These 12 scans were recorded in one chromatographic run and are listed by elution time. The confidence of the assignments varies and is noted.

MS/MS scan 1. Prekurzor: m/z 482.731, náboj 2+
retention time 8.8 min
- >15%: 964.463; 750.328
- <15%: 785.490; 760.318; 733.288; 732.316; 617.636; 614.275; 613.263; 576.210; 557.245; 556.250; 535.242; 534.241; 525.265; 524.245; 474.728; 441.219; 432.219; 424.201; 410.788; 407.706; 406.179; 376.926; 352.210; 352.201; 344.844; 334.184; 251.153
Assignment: TLHGDHER [high, 99%]
PTMs: none
Bonds covered: 4 of 7
Species: Chlamydomonas reinhardtii
Ion assignments:
- y3, 441.22
- y4, 556.25
- y5, 613.26
- y6, 750.33
- b3, 352.20
- b5, 524.25
- y3-NH3, 424.20
- y6-H2O, 732.32
- y6-NH3, 733.29
- b3-H2O, 334.18
- precursor, 964.46

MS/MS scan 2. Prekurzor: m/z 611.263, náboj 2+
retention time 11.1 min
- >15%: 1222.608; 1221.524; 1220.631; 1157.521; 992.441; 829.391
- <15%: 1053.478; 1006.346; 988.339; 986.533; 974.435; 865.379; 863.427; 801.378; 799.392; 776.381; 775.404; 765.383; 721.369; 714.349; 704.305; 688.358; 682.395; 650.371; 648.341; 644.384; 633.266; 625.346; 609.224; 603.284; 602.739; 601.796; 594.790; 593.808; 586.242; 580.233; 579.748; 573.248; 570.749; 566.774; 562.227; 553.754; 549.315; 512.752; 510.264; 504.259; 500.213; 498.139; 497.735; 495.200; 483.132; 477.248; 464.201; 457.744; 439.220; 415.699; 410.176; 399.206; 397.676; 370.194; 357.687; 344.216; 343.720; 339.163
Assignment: NDYDTM(ox)YKR [fairly high, 90%]
PTMs: oxidation on M6
Bonds covered: 4 of 8
Species: Chlamydomonas reinhardtii
Ion assignments:
- y5, 714.35
- y5^2, 357.69
- y6, 829.39
- y7, 992.44
- b5, 609.22
- y4-CH4SO, 549.32
- y7-H2O, 974.44
- precursor-NH3^2, 602.74
- precursor, 1221.52

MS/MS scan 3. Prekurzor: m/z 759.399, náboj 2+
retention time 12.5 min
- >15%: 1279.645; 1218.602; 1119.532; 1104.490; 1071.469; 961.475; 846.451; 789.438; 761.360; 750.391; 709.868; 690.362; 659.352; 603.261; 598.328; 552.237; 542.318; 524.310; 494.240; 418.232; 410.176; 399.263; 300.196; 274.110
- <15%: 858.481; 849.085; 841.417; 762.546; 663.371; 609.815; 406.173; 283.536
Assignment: VTVVSADGKNEGVSR [fairly high, 90%]
PTMs: none
Bonds covered: 7 of 14
Ion assignments:
- y7, 789.44
- y8, 846.45
- y9, 961.48
- y11, 1119.53
- y12, 1218.60
- y12^2, 609.82
- y13^2, 659.35
- y14^2, 709.87
- b3, 300.20
- b4, 399.26
- precursor-H2O^2, 750.39

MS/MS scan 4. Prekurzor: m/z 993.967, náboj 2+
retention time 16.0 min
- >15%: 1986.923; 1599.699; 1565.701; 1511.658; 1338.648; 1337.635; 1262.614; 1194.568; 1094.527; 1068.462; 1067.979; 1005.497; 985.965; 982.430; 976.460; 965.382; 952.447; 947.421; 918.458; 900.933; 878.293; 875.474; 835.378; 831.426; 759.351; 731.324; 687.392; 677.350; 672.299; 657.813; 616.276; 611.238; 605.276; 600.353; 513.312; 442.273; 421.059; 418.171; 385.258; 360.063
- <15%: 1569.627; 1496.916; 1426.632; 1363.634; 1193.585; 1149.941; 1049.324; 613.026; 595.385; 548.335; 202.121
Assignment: STSLSSSGSTSSSGSSSAGPLR [fairly high, 90%]
PTMs: none
Bonds covered: 10 of 21
Species: Chlamydomonas reinhardtii
Ion assignments:
- y3, 385.26
- y4, 442.27
- y5, 513.31
- y6, 600.35
- y7, 687.39
- y9, 831.43
- y10, 918.46
- y11, 1005.50
- y13, 1193.59
- y15, 1337.64
- b11, 982.43
- y14-H2O, 1262.61
- precursor, 1986.92
- y15 isotope, 1338.65

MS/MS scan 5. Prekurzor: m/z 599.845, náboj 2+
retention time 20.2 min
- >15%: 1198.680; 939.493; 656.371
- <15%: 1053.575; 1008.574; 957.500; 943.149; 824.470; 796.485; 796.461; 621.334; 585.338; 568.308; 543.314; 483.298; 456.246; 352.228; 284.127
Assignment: LRVESAPADLK [fairly high, 90%]
PTMs: none
Bonds covered: 4 of 10
Species: Chlamydomonas reinhardtii
Ion assignments:
- y5, 543.31
- b5, 585.34
- b6, 656.37
- b8, 824.47
- b9, 939.49
- y9-H2O^2, 456.25
- b3-NH3, 352.23
- b5-NH3, 568.31
- precursor, 1198.68
- internal-PAD, 284.13

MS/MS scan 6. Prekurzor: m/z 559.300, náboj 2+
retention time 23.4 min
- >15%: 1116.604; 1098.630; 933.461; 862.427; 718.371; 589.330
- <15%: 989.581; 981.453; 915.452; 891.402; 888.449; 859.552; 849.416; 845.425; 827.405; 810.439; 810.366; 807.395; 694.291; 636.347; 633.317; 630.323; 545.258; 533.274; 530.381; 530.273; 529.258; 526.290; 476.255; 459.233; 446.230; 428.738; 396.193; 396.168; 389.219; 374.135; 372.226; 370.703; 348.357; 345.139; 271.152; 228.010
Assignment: ALAGSELSVDR [high, 99%]
PTMs: none
Bonds covered: 5 of 10
Species: Chlamydomonas reinhardtii
Ion assignments:
- y3, 389.22
- y5, 589.33
- y6, 718.37
- y8, 862.43
- y9, 933.46
- b6, 529.26
- y9-H2O, 915.45
- b9-H2O, 810.44
- internal-AGSE, 345.14

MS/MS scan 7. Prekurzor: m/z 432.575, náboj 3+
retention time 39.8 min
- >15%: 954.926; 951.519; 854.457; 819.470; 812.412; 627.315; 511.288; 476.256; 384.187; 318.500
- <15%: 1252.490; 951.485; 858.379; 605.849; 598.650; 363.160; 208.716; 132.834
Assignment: ERRVPESPIGR [very low, 25%]
Ion assignments:
- b7, 854.46
- b8, 951.49
- b8^2, 476.26

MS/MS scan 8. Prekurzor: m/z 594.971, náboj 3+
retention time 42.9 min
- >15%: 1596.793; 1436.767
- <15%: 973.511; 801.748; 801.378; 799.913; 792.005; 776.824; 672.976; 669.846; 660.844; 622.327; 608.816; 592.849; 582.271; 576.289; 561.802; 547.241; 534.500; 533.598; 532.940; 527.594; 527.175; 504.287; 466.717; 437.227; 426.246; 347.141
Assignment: SVC(cam)VSQDRPGFLVYR [fairly high, 90%]
PTMs: carbamidomethylation on C3
Bonds covered: 5 of 14
Species: Chlamydomonas reinhardtii
Ion assignments:
- y7^2, 426.25
- y8^2, 504.29
- y9^2, 561.80
- y12, 1436.77
- y13, 1596.79
- y13^3, 532.94
- b3, 347.14
- b8^2, 466.72
- y11-NH3^2, 660.84

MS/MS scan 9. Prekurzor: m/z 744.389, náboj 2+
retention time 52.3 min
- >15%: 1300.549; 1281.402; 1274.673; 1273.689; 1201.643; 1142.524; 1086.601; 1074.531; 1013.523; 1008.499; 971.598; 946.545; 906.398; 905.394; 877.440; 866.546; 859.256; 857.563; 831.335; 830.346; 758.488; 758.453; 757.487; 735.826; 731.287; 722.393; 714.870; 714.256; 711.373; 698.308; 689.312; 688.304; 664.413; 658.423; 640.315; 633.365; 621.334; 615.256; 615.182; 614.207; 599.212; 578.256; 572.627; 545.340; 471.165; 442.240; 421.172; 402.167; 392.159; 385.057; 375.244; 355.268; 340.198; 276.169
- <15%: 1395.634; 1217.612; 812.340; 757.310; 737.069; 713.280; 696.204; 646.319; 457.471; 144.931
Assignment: NTADDDVVIVASLR [fairly high, 90%]
PTMs: none
Bonds covered: 6 of 13
Species: Chlamydomonas reinhardtii
Ion assignments:
- y5, 545.34
- y6, 658.42
- y7, 757.49
- y9, 971.60
- y10, 1086.60
- y11, 1201.64
- b4, 402.17
- b7, 731.29
- b8, 830.35
- b6-H2O, 614.21
- b6-NH3, 615.18
- b7-H2O, 713.28
- b7-NH3, 714.26
- b8-H2O, 812.34

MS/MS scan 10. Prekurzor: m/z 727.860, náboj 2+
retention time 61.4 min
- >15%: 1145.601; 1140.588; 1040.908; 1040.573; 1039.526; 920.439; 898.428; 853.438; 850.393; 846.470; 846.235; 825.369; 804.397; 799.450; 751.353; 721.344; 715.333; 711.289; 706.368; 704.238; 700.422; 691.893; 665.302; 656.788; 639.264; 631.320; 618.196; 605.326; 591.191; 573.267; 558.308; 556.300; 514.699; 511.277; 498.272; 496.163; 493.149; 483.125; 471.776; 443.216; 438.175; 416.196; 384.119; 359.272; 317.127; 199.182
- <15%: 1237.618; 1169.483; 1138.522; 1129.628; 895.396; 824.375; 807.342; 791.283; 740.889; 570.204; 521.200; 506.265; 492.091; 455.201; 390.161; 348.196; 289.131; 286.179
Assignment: GC(cam)VVWFTGLSGSGK [fairly high, 90%]
PTMs: carbamidomethylation on C2
Bonds covered: 5 of 13
Ion assignments:
- y7, 605.33
- y8, 706.37
- y9, 853.44
- y10, 1039.53
- b3, 317.13
- b4, 416.20
- b7, 850.39
- a3, 289.13

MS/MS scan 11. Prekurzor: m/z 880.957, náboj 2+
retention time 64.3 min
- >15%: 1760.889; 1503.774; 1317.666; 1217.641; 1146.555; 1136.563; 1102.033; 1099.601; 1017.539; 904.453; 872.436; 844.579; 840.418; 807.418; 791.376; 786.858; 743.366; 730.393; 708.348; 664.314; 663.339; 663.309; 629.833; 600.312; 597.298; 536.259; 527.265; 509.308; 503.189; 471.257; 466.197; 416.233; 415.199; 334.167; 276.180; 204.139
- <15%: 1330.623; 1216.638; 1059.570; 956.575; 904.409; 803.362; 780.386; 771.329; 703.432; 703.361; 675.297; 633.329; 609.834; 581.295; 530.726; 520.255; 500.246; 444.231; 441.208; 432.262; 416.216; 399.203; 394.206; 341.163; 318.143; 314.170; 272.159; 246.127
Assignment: LGSWTAQILQQEMGAK [fairly high, 90%]
PTMs: none
Bonds covered: 7 of 15
Species: Chlamydomonas reinhardtii
Ion assignments:
- y6, 663.31
- y7, 791.38
- y8, 904.45
- y9, 1017.54
- y11, 1216.64
- y12, 1317.67
- y13, 1503.77
- b4, 444.23
- y11-NH3^2, 600.31
- y13-H2O^2, 743.37
- b5-H2O, 527.27
- b8-NH3, 840.42
- a4, 416.23
- precursor-NH3^2, 872.44
- y11 isotope, 1217.64

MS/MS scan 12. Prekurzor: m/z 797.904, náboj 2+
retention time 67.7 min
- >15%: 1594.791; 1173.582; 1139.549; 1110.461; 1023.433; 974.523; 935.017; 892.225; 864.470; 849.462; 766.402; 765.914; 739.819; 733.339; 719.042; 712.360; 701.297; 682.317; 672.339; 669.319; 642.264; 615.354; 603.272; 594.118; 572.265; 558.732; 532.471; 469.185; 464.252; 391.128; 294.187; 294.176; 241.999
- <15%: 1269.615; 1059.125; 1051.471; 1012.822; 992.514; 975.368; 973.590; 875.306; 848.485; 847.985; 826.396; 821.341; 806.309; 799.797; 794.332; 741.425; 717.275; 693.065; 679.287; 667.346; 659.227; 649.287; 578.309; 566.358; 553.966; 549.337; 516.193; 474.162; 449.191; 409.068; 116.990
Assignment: VIDGAM(ox)GAEWLAAFK [fairly high, 90%]
PTMs: oxidation on M6
Bonds covered: 5 of 14
Species: Chlamydomonas reinhardtii
Ion assignments:
- y2, 294.18
- y5, 549.34
- y7, 864.47
- y9, 992.51
- y10, 1139.55
- b6, 603.27
- y9-H2O, 974.52
- precursor, 1594.79

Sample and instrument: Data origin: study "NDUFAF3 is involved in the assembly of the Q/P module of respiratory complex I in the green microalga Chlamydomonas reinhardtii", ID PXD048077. The sample was prepared from Chlamydomonas reinhardtii. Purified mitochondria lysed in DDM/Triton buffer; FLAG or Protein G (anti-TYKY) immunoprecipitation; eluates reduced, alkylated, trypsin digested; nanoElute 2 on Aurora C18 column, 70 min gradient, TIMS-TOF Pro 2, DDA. Sample details: material: purified mitochondria; extract: immunoprecipitation eluate. Protein cleavage by trypsin. Instrument = Q Exactive.